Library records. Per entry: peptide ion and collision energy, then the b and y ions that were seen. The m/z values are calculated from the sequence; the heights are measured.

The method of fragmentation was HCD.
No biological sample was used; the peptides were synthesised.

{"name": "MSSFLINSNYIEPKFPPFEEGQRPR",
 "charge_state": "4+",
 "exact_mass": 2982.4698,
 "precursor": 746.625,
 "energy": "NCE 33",
 "m_z": [175.12, 219.08, 272.17, 306.11, 307.18, 371.70, 436.22, 453.18, 528.95, 558.28, 566.26, 606.81, 613.35, 664.01, 680.34, 702.03, 731.04, 742.40, 744.39, 769.05, 792.92, 806.74, 844.44, 857.44, 871.44, 913.98, 922.47, 995.51, 1018.51, 1052.53, 1096.05, 1153.07, 1209.61, 1212.61],
 "i": [11, 21, 7, 10, 9, 6, 4, 5, 5, 9, 10, 58, 5, 5, 26, 6, 18, 5, 6, 28, 100, 20, 8, 36, 4, 35, 3, 10, 3, 11, 11, 21, 10, 6],
 "ann": ["y1", "b2", "y2", "b3", "y5++", "y6++", "y7++", "b4", "y13+++", "y9++", "b5", "y10++", "y5", "y16+++", "y11++", "y17+++", "y18+++", "y6", "y12++", "y19+++", "y13++", "y20+++", "y21+++", "y14++", "y7", "y15++", "y23+++", "y16++", "y8", "y17++", "y18++", "y19++", "y20++", "y10"]}

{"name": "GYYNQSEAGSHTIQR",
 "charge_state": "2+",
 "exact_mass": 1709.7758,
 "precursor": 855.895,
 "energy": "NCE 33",
 "m_z": [175.12, 221.09, 303.18, 416.26, 517.31, 798.42, 869.46, 998.50, 1085.53, 1213.59, 1327.63],
 "i": [31, 13, 31, 19, 30, 50, 76, 47, 100, 29, 31],
 "ann": ["y1", "b2", "y2", "y3", "y4", "y7", "y8", "y9", "y10", "y11", "y12"]}

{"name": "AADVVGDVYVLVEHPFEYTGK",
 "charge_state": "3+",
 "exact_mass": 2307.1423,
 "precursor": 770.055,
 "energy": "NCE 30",
 "m_z": [143.08, 147.11, 204.13, 258.11, 305.18, 357.18, 456.25, 468.25, 513.27, 597.29, 660.34, 709.87, 727.36, 744.36, 791.40, 840.94, 841.41, 898.45, 926.96, 976.49, 978.47, 1026.03, 1107.51, 1206.58, 1319.66, 1418.73, 1581.79],
 "i": [24, 8, 10, 100, 8, 56, 8, 7, 2, 2, 11, 7, 2, 3, 14, 10, 34, 6, 51, 36, 18, 6, 19, 16, 26, 10, 4],
 "ann": ["b2", "y1", "y2", "b3", "y3", "b4", "b5", "y4", "b6", "y5", "y11++", "y12++", "b8", "y6", "y13++", "y14++", "y7", "y15++", "y16++", "y17++", "y8", "y18++", "y9", "y10", "y11", "y12", "y13"]}

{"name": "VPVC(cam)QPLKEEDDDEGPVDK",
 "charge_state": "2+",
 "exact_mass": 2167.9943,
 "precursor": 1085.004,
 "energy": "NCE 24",
 "m_z": [147.11, 197.13, 262.14, 458.26, 515.28, 584.29, 644.33, 759.35, 794.42, 827.87, 874.38, 922.52, 937.41, 954.44, 986.94, 989.41, 1011.95, 1035.47, 1051.56, 1118.45, 1247.49, 1295.63, 1375.59, 1410.66, 1488.67, 1525.68, 1585.72, 1654.73, 1711.75, 1907.87],
 "i": [10, 14, 25, 20, 77, 76, 79, 59, 13, 10, 46, 31, 39, 14, 32, 11, 97, 91, 12, 22, 20, 38, 20, 36, 11, 62, 100, 32, 23, 9],
 "ann": ["y1", "b2", "y2", "y4", "y5", "b5", "y6", "y7", "b7", "b14++", "y8", "b8", "y16++", "b17++", "y17++", "y9", "b18++", "y18++", "b9", "y10", "y11", "b11", "y12", "b12", "y13", "b13", "y14", "b14", "b15", "b17"]}

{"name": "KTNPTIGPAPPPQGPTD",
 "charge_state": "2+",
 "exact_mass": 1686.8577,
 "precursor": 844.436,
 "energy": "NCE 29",
 "m_z": [134.04, 230.15, 235.09, 332.15, 344.19, 389.17, 440.75, 489.27, 517.23, 537.80, 542.29, 614.28, 650.36, 655.38, 678.87, 711.33, 777.92, 808.38, 879.42, 880.49, 976.47, 977.54, 1033.49, 1074.59, 1146.58, 1171.65, 1299.71, 1344.68, 1356.73],
 "i": [1, 2, 6, 29, 6, 29, 1, 3, 3, 3, 3, 25, 1, 28, 4, 35, 2, 100, 3, 61, 2, 11, 20, 7, 1, 1, 17, 1, 8],
 "ann": ["y1", "b2", "y2", "y3", "b3", "y4", "b9++", "b10++", "y5", "b11++", "b5", "y6", "b13++", "b6", "b14++", "y7", "b16++", "y8", "y9", "b9", "y10", "b10", "y11", "b11", "y12", "b12", "b13", "y14", "b14"]}

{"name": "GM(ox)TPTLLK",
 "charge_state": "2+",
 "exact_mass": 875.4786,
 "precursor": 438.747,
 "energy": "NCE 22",
 "m_z": [147.11, 205.06, 260.20, 306.11, 373.28, 410.24, 474.33, 571.38, 672.43, 730.38],
 "i": [20, 47, 9, 24, 2, 5, 4, 62, 100, 2],
 "ann": ["y1", "b2", "y2", "b3", "y3", "y7++", "y4", "y5", "y6", "b7"]}

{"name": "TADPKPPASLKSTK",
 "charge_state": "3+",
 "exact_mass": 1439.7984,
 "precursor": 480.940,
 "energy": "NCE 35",
 "m_z": [147.11, 173.09, 248.16, 288.12, 332.21, 335.19, 354.19, 416.25, 463.29, 464.78, 513.27, 528.82, 577.35, 610.32, 634.86, 670.38, 734.44, 831.49, 928.55],
 "i": [10, 36, 2, 16, 2, 6, 3, 9, 6, 100, 2, 7, 28, 2, 8, 5, 6, 13, 63],
 "ann": ["y1", "b2", "y2", "b3", "y6++", "y3", "b7++", "y8++", "y4", "y9++", "b5", "y10++", "y11++", "b6", "y12++", "y13++", "y7", "y8", "y9"]}

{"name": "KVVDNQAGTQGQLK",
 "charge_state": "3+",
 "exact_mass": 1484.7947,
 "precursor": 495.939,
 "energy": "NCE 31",
 "m_z": [147.11, 228.17, 260.20, 278.66, 287.17, 327.24, 337.70, 342.69, 366.21, 388.26, 442.27, 445.28, 457.24, 556.31, 573.34, 629.82, 674.38, 684.37, 731.40, 755.40, 802.44, 812.43],
 "i": [30, 7, 11, 29, 27, 24, 4, 17, 4, 5, 18, 34, 7, 28, 70, 5, 18, 44, 100, 6, 30, 8],
 "ann": ["y1", "b2", "y2", "b5++", "y5++", "b3", "y6++", "b6++", "y7++", "y3", "b4", "y4", "b9++", "b5", "y5", "y12++", "y6", "b6", "y7", "b7", "y8", "b8"]}

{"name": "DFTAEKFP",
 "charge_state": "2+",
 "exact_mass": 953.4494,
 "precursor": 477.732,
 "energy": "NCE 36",
 "m_z": [116.07, 263.10, 263.14, 364.15, 391.23, 520.28, 564.23, 839.39],
 "i": [100, 25, 61, 10, 9, 3, 4, 5],
 "ann": ["y1", "b2", "y2", "b3", "y3", "y4", "b5", "b7"]}

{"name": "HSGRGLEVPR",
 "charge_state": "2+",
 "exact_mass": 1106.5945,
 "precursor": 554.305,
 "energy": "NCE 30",
 "m_z": [175.12, 225.10, 272.17, 371.24, 418.72, 442.26, 467.25, 485.78, 670.39, 737.37, 836.44, 933.49],
 "i": [54, 14, 28, 93, 12, 8, 8, 34, 32, 100, 50, 14],
 "ann": ["y1", "b2", "y2", "y3", "b8++", "y8++", "b9++", "y9++", "y6", "b7", "b8", "b9"]}

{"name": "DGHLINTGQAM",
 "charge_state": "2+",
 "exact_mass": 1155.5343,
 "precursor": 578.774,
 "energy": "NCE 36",
 "m_z": [150.06, 173.06, 221.10, 310.11, 325.67, 349.15, 376.19, 404.70, 406.18, 423.20, 468.73, 504.25, 507.22, 536.28, 621.27, 650.33, 734.35, 751.37, 808.39, 936.45, 1007.49],
 "i": [100, 1, 66, 54, 2, 2, 11, 17, 1, 58, 3, 7, 1, 34, 1, 17, 2, 10, 15, 13, 4],
 "ann": ["y1", "b2", "y2", "b3", "b6++", "y3", "b7++", "b8++", "y4", "b4", "b9++", "b10++", "y5", "b5", "y6", "b6", "y7", "b7", "b8", "b9", "b10"]}